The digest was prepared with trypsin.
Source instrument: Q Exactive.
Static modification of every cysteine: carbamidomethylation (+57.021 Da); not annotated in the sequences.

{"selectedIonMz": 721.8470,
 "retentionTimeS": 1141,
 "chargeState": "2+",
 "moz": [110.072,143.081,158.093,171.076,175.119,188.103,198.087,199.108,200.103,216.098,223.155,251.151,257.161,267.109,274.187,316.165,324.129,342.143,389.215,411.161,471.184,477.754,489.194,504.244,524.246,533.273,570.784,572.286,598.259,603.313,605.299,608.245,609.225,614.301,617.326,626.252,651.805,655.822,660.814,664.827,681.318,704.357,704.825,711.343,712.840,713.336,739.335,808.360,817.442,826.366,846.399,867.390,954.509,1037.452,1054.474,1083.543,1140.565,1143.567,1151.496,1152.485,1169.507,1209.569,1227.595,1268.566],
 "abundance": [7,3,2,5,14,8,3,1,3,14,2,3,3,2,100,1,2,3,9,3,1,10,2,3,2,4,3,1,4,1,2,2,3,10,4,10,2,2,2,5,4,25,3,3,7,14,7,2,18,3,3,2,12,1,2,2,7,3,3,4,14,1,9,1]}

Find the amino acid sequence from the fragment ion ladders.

In neutral form, the 2+ precursor at m/z 721.8470 has a mass of 1441.679 Da.

From the C-terminus, the y series, with water plus one proton (19.018) as its origin:
y1 175.119: +156.101 = R
y2 274.187: +99.068 = V
y3 389.215: +115.028 = D
y4 504.244: +115.029 = D
y5 617.326: +113.082 = L/I
y6 704.357: +87.031 = S
y7 817.442: +113.085 = L/I
y8 954.509: +137.067 = H
y9 1083.543: +129.034 = E
y10 1140.565: +57.022 = G
y11 1227.595: +87.030 = S
End of the y ladder to MH+: 215.09 = a gap (could be N + T, or Q + S, in either order)

Stepping through the b ions from the N-terminus, beginning from a proton (1.007):
b2 216.098: +215.091 = a gap (could be N + T, or Q + S, in either order)
b? 489.194: +273.096 = a gap (could be C(+57.02) + L/I, or S + W, in either order)
b? 626.252: +137.058 = H
b? 739.335: +113.083 = L/I
b? 826.366: +87.031 = S
b? 1054.474: +228.108 = a gap (could be D + L/I, or E + V, or M + P, in either order)
b? 1169.507: +115.033 = D
b? 1268.566: +99.059 = V
From: last b ion; to: whole peptide (MH+ - H2O); difference: 156.11 = R

That gives <gap 215.091>SGEHLSLDDVR; these steps do not settle the rest. Any L could be I.

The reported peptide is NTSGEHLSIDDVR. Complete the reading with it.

Gap 215.091 -> NT (215.091)
The whole peptide comes to 1441.680 Da, against 1441.679 measured.

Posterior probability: 99%
Assigned peaks:
imm H	110.072
y1-NH3	158.093
y1	175.119
a2	188.103
b2-H2O	198.087
b2	216.098
internal HL-CO	223.155
internal HL	251.151
y2-NH3	257.161
internal EH	267.109
y2	274.187
internal GEH	324.129
b4-H2O	342.143
y3	389.215
internal SGEH	411.161
b5-H2O	471.184
y8^2	477.754
b5	489.194
y4	504.244
y9-H2O^2	533.273
y10^2	570.784
a6	598.259
y11-H2O^2	605.299
b6-H2O	608.245
b6-NH3	609.225
y11^2	614.301
y5	617.326
b6	626.252
y12-H2O^2	655.822
y12^2	664.827
y6	704.357
a7	711.343
prec-H2O^2	712.840
prec-NH3^2	713.336
b7	739.335
b8-H2O	808.360
y7	817.442
b8	826.366
y8	954.509
b10-NH3	1037.452
b10	1054.474
y9	1083.543
y10	1140.565
b11-H2O	1151.496
b11-NH3	1152.485
b11	1169.507
y11	1227.595
b12	1268.566